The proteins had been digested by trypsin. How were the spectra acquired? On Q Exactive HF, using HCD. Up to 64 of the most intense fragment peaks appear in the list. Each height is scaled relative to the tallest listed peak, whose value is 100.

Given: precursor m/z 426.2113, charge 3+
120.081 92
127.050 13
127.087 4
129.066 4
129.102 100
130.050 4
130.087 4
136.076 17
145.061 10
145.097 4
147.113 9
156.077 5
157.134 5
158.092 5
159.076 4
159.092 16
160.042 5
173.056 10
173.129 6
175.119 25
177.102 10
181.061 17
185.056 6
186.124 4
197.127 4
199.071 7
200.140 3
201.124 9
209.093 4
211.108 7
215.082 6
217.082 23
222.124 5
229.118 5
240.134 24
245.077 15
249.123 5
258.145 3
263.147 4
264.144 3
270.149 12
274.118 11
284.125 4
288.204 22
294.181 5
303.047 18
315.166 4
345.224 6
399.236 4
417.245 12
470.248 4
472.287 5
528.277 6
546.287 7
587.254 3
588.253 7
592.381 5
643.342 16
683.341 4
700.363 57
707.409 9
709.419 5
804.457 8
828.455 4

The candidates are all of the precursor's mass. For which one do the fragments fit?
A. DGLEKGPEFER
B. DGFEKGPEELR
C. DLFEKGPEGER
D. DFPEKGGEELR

B, DGFEKGPEELR.

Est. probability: 99%
Marked peaks:
175.119: y1
288.204: y2
417.245: y3
546.287: y4
643.342: y5
700.363: y6
828.455: y7
173.056: b2
158.092: y1-17
399.236: y3-18
528.277: y4-18
683.341: y6-17
470.248: y8-18^2
145.061: a2
284.125: internal GPE
315.166: internal EKG
120.081: imm F